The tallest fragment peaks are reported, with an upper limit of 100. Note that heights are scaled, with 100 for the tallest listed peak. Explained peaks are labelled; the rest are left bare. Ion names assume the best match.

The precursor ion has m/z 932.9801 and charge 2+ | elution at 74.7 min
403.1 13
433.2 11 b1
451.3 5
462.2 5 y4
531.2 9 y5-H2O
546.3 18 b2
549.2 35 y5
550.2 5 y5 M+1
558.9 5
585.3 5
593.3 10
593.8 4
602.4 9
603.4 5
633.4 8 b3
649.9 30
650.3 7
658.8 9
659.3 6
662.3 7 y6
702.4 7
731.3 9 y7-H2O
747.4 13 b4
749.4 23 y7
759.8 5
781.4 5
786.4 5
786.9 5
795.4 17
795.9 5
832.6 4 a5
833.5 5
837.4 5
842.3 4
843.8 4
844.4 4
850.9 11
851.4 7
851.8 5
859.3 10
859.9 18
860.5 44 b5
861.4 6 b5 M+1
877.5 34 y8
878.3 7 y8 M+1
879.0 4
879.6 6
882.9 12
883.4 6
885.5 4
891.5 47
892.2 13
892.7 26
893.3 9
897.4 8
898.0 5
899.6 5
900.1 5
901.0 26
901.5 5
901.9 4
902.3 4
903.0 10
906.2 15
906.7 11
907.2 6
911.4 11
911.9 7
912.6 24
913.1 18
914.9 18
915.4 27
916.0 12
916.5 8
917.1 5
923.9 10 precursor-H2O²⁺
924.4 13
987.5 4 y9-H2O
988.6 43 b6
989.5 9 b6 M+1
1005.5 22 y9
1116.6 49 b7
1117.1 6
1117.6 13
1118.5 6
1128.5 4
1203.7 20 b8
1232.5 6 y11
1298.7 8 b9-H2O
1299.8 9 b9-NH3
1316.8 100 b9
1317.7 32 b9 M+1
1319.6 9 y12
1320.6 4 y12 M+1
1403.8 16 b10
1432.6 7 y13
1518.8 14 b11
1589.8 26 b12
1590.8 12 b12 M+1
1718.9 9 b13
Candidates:
  (+304.21)-QISNLQQSISDAEQ (very strong, 99%)
PTMs: a TMTpro tag on the N-terminus
Elemental formula: C71[13C]7H130N20[15N]2O30
Matched intensity: 50%
Peptide ends: one end was not made by the enzyme
Order not fixed by the main ion series: none

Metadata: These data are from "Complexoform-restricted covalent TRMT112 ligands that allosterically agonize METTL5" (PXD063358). The biological source of the sample is Homo sapiens. Sample conditions: strain: Ramos; material: cells; extract: streptavidin enrichment of probe-labelled proteins (protein-directed ABPP); method: TMT multiplex, MS3, Orbitrap; multiplexed conditions: DMSO or competitors FWG-1A, FWG-1B, FWG-2A, FWG-2B (50 µM, 3 h) followed by alkyne probes FWG-3A, FWG-3B, FWG-4A, FWG-4B (10 µM, 1 h); fraction: 05. Proteins were subjected to digestion with trypsin. Tandem mass spectra were obtained by CID. Low-resolution MS/MS; allow 0.5 m/z on fragment masses.